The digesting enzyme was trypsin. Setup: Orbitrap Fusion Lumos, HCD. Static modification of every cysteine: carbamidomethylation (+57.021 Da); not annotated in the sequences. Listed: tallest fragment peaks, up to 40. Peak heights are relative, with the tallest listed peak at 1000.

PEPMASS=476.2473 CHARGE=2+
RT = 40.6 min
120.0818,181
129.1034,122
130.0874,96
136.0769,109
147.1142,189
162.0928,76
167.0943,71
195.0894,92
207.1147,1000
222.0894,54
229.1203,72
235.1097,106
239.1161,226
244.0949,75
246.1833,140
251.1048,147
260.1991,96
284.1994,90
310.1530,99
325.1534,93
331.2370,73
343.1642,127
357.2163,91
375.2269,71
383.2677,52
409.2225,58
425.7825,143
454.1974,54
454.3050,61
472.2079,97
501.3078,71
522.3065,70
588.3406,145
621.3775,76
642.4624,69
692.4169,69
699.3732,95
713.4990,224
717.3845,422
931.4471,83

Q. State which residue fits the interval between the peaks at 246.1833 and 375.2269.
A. Peak-to-peak difference 129.0436; matches glutamate (E), residue mass 129.0426.

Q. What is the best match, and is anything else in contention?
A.
#1 SFENVEVK	high, 99%

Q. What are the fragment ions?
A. 120.0818 (imm(F)), 129.1034 (y1-H2O), 130.0874 (y1-NH3), 147.1142 (y1), 207.1147 (a2), 229.1203 (int. VE), 235.1097 (b2), 244.0949 (int. EN), 246.1833 (y2), 325.1534 (int. ENV-H2O), 343.1642 (int. ENV), 357.2163 (y3-H2O), 375.2269 (y3), 472.2079 (int. ENVE), 588.3406 (y5), 699.3732 (y6-H2O), 717.3845 (y6)
Likely co-fragmented peptide: THAVLVALK, charge 2, m/z 476.31; its peaks: 239.1161 (b2), 260.1991 (y2), 310.1530 (b3), 331.2370 (y3), 409.2225 (b4), 522.3065 (b5), 621.3775 (b6), 642.4624 (y6), 692.4169 (b7), 713.4990 (y7)